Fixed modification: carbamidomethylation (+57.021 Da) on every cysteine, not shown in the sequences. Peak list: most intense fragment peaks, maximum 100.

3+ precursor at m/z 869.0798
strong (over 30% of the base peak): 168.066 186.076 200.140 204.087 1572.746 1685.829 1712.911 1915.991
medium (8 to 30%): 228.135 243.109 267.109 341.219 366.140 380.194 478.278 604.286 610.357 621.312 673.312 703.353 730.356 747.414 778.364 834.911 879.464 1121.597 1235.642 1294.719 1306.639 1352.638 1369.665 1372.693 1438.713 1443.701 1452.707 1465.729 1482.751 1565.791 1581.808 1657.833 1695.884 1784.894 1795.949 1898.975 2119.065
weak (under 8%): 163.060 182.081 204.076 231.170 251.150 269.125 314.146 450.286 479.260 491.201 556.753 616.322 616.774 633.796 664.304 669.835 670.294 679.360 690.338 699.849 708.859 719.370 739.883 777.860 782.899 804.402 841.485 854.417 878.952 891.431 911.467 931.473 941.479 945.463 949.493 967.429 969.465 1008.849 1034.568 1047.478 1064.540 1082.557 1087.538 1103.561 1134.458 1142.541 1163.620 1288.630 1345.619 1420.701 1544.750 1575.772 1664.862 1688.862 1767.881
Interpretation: NILHN[Glycan:HexNAc2Hex3]SSISHHEIVL (good)
Mods: an N-glycan of composition HexNAc2Hex3 on N5
Elemental formula: C109H177N25O48
Monoisotopic mass: 2604.2178 Da
Share of listed intensity explained: 52%
Precursor neutral mass: 2604.218 Da
Residues the ladder does not order: N1-I2, S7-I8, H11-E12
Matched peaks: 231.17 is y2, 610.36 is y5, 747.41 is y6, 1034.57 is y9, 1121.60 is y10, 1235.64 is y11, 1372.69 is y12, 228.14 is b2, 341.22 is b3, 478.28 is b4, 679.36 is b6, 879.46 is b8, 1103.56 is b10, 1369.67 is b12, 1482.75 is b13, 1581.81 is b14, 1352.64 is b12-17, 1465.73 is b13-17, 782.90 is b14-17^2+, 200.14 is a2, 450.29 is a4, 168.07 is HexNAc-2H2O oxonium, 186.08 is HexNAc-H2O oxonium, 204.09 is HexNAc oxonium, 366.14 is HexHexNAc oxonium, 1712.91 is Y0, 1915.99 is Y1, 2119.07 is Y2, 251.15 is int LH, 267.11 is int HE, 380.19 is int HEI, 479.26 is int HEIV, 491.20 is int SHHE

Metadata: Taxon: Caenorhabditis elegans. Conditions of this sample: strain: syp-4::ha(ie29); gfp::cosa-1(meIs8); genotype: HA-tagged SYP-4, GFP-tagged COSA-1; material: meiotic nuclei from germline; time: young adult (48 hours after L1); medium: peptone-enriched nematode growth medium with E. coli OP50; treatment: bait: anti-HA antibody (SYP-4::HA); extract: anti-HA immunoprecipitation, in-gel digestion. Proteolytic enzyme: chymotrypsin.